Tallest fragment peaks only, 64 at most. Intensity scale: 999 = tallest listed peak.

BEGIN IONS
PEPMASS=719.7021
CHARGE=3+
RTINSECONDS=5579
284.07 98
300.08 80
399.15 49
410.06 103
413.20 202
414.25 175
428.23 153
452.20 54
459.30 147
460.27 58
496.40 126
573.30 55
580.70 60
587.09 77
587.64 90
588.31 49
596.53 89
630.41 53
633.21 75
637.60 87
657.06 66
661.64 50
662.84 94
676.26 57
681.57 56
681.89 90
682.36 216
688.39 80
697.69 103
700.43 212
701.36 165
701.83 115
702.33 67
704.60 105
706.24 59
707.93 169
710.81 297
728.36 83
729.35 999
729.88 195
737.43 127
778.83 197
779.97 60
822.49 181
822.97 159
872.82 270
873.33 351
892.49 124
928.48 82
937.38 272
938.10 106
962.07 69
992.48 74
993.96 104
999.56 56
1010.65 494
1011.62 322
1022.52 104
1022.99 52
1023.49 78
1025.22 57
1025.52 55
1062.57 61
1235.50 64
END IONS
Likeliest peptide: LGLETSVPSLHMGFTGAPGTGK [99%]
Cleavages seen: 12 of 21; Protein: AAA+ ATPase domain-containing protein (AB1Y20_006313, A0AB34J2D3); Residues: 161-182; Neutral mass: 2156.084 Da; Order taken from the database: P8-S9, H11-M12, G13-F14, T15-A17, P18-K22
Explained peaks:
y5 459.30
y8 +TGA 688.39
y10 +GF 892.49
y12++ +HM 580.70
y13++ +L 637.60
y15++ +PS 729.35
y16++ +V 778.83
y17++ +S 822.49
y18++ +T 873.33
y19++ +E 937.38
y20++ +L 993.96
y21++ +G 1022.52
b3 +LGL 284.07
b4 +E 413.20
b7 +TSV 700.43
b5-H2O 496.40
b7-H2O or y21+++ 682.36
y5 13C 460.27

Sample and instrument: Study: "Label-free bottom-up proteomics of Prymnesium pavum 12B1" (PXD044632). Organism: Prymnesium parvum. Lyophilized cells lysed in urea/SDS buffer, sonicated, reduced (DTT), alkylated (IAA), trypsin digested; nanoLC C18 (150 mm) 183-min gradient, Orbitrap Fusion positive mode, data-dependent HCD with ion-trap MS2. The sample: strain: 12B1; material: lyophilized cell pellet; extract: tryptic peptides (urea/SDS lysate). The proteins were cleaved with trypsin. Which instrument and fragmentation? Orbitrap Fusion and CID. Low-resolution MS/MS; allow 0.5 m/z on fragment masses.